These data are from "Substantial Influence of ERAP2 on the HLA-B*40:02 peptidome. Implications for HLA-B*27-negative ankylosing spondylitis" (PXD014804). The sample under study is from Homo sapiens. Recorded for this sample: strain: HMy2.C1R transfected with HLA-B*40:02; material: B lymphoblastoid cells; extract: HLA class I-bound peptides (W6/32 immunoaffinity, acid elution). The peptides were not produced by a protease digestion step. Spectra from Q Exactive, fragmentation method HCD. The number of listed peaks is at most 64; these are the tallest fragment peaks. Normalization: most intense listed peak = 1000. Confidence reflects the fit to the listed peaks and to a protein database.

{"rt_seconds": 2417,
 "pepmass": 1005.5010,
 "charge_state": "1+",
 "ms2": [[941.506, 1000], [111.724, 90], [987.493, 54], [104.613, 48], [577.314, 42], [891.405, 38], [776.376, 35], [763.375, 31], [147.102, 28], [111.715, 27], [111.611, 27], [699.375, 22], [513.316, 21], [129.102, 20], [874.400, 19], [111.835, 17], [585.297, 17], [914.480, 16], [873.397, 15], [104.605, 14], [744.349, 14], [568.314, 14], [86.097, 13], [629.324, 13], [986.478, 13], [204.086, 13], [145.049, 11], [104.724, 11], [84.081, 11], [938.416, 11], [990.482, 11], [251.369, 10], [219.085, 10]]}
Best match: LEADRM[Oxidation]AAL [0.90]
Modifications: oxidation on M6
Monoisotopic mass: 1004.4961 Da
Error: -2.3 ppm
Share of listed intensity explained: 70%
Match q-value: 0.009
Protein: Ezrin (EZR, P15311)
Peak identities: 86.10 [immonium L/I], 513.32 [y5-CH4SO], 577.31 [y5], 585.30 [b5], 699.38 [y7-CH4SO], 763.38 [y7], 874.40 [b8], 941.51 [precursor-CH4SO], 987.49 [precursor-H2O]